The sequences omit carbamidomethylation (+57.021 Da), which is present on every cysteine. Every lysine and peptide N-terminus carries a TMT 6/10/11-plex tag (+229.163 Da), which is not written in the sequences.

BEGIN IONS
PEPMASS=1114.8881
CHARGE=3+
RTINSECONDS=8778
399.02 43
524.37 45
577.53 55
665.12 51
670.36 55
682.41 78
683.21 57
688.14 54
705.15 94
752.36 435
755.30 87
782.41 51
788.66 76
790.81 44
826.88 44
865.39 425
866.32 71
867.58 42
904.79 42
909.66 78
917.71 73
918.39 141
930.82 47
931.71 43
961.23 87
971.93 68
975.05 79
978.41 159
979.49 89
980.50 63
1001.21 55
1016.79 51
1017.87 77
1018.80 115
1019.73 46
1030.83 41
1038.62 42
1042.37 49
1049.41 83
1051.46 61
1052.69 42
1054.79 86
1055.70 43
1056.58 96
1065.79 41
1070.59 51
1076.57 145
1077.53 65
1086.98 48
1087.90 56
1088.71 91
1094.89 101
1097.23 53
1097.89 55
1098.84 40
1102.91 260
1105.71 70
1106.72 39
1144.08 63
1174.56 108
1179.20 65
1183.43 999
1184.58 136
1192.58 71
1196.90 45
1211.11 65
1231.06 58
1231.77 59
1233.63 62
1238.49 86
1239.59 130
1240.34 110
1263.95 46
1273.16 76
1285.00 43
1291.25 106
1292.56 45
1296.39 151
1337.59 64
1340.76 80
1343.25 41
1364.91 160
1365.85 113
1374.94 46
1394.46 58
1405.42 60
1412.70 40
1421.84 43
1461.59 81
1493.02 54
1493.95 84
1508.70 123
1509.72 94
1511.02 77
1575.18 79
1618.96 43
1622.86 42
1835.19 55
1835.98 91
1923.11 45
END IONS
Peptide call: ALYQAELSQMQTQISETNVILSM(ox)DNNR
Est. probability: 0.99
Not ruled out: none in contention
PTMs: oxidation on M23
Molecular formula: C137[13C]4H233N38[15N]O50S2
Theoretical neutral mass: 3341.6434 Da
Mass error: -0.3 ppm
Cleavages seen: 12 of 26
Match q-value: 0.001
Species: Homo sapiens
Peaks accounted for: 577.53 b_3, 752.36 y_6, 755.30 y_13^2, 865.39 y_7, 866.32 y_7 isotope, 918.39 b_14^2, 978.41 y_8, 979.49 y_8 isotope, 1018.80 b_7, 1019.73 b_7 isotope, 1076.57 b_17^2, 1088.71 b_8-NH3, 1105.71 b_8, 1106.72 b_8 isotope, 1174.56 y_10-NH3 or b_19-H2O^2, 1183.43 b_19^2, 1233.63 b_9, 1239.59 b_20^2, 1292.56 y_11, 1296.39 b_21^2, 1364.91 b_10, 1365.85 b_10 isotope, 1421.84 y_12, 1461.59 b_24-H2O^2, 1508.70 y_13, 1509.72 y_13 isotope

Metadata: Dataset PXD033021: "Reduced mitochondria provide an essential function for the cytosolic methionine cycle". Biological source: Paratrimastix pyriformis. Conditions of this sample: material: cells; tmt channels: differential centrifugation subcellular fractions (LOPIT). Proteins were proteolysed with trypsin. The spectra come from Orbitrap Fusion, and fragmentation was by CID. Fragments were measured at unit resolution, so match them within 0.5 m/z.